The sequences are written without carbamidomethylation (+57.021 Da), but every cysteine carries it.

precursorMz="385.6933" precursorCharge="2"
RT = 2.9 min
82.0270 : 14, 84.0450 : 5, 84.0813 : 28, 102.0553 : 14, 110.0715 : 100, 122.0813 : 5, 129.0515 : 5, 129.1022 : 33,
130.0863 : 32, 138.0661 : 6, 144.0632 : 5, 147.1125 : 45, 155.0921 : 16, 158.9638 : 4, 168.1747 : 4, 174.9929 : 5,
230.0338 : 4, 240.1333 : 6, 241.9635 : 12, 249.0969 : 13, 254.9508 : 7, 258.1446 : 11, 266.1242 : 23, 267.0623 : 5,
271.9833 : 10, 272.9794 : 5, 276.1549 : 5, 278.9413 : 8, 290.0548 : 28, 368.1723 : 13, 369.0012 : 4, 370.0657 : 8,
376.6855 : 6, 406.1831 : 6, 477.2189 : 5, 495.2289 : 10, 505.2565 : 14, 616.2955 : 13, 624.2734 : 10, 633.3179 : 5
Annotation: 147.1125 y1; 276.1549 y2; 505.2565 y5; 633.3179 y6; 266.1242 b2; 495.2289 b5; 624.2734 b6; 129.1022 y1-H2O; 130.0863 y1-NH3; 258.1446 y2-H2O; 616.2955 y6-NH3; 249.0969 b2-NH3; 406.1831 b4-H2O; 477.2189 b5-H2O; 376.6855 p-H2O++; 84.0450 imm. E-H2O; 84.0813 imm. K-NH3; 102.0553 imm. E; 110.0715 imm. H
Putative peptide: HQGTAEK
Certainty: almost certain
Modifications: none
Chemical formula: C31H51N11O12
Calculated mass: 769.3719 Da
Bonds covered: 4 of 6
Protein match: Follistatin-related protein 1 (Fstl1, Q62356)
Residues: 291-297
Organism: Mus musculus

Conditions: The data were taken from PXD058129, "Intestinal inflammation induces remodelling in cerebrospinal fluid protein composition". The sample was obtained from Mus musculus. Experimental condition: material: cerebrospinal fluid; extract: ENRICH-iST bead enrichment. Proteins were subjected to digestion with trypsin. Mass spectrometer used: Q Exactive.